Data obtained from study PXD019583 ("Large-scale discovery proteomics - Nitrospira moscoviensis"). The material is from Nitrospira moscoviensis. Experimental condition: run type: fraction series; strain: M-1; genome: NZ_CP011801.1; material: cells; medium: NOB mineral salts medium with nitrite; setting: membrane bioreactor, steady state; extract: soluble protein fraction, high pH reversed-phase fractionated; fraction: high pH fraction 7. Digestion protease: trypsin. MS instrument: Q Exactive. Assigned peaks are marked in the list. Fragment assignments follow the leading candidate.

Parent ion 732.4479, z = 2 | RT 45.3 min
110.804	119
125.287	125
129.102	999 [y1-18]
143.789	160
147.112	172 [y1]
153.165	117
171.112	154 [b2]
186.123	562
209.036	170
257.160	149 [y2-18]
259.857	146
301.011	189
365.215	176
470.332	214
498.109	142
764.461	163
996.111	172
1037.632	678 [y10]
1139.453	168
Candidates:
  IGAGKPGPITLALQK: 60%
  another sequence or form: 40%